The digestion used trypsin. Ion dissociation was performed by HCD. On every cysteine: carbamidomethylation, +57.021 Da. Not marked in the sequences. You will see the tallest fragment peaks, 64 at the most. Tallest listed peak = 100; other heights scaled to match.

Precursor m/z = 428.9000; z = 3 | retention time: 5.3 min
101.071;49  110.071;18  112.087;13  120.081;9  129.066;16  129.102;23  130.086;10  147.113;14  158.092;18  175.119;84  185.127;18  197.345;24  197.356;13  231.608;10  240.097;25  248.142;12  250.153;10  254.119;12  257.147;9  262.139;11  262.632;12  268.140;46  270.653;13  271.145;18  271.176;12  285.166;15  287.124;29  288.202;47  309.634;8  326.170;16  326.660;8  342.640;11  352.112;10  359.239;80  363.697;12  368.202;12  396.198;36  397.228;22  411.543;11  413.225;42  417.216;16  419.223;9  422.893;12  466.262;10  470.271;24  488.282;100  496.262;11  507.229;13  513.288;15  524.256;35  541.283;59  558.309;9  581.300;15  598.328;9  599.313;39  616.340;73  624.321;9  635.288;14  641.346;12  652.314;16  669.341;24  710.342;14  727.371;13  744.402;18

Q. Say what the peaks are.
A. 101.071 [a1], 112.087 [immonium R-NH3], 158.092 [y1-NH3], 175.119 [y1], 185.127 [int AL], 262.139 [b4-H2O++], 262.632 [b4-NH3++], 268.140 [b2-NH3], 271.145 [b4++], 271.176 [y2-NH3], 285.166 [b2], 288.202 [y2], 326.170 [b5-H2O++], 326.660 [b5-NH3++], 359.239 [y3], 363.697 [y6-H2O++], 396.198 [b3-NH3], 413.225 [b3], 422.893 [p-H2O+++], 470.271 [y4-H2O], 488.282 [y4], 513.288 [a4], 524.256 [b4-NH3], 541.283 [b4], 598.328 [y5-H2O], 599.313 [y5-NH3], 616.340 [y5], 641.346 [a5], 652.314 [b5-NH3], 669.341 [b5], 727.371 [y6-NH3], 744.402 [y6]

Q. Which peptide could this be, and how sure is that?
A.
1) QRQQQQEALR	highly likely, 90%